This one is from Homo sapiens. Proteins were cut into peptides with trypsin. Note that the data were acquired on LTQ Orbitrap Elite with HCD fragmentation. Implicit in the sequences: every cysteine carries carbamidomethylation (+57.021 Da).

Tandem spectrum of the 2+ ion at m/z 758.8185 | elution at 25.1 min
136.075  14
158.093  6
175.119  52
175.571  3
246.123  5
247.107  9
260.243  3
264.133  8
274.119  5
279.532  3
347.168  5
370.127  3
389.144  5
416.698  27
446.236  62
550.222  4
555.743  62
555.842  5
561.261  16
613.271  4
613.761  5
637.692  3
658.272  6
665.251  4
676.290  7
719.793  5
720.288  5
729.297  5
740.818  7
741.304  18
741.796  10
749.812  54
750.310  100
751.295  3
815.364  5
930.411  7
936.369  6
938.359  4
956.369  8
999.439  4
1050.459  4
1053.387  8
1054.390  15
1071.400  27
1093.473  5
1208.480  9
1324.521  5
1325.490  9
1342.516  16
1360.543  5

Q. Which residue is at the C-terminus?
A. Arginine, R.

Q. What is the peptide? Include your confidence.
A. QYDYDRDDVGDR
Match probability: 0.99
Alternatives: none close

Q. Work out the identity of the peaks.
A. 750.310 precursor-17^2, 555.743 y9^2, 446.236 y4, 749.812 precursor-18^2, 175.119 y1, 1071.400 b8, 416.698 y7^2, 1342.516 b11, 561.261 y5, 136.075 Imm-Y, 1325.490 b11-17, 1208.480 y10-17, 956.369 b7, 264.133 a2, 1053.387 b8-18, 676.290 y6, 158.093 y1-17, 658.272 y6-18, 274.119 b2-18, 347.168 y3, 815.364 y7-17, 389.144 b3-18, 938.359 b7-18, 550.222 int. DYDR

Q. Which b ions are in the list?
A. b7, b8 and b11.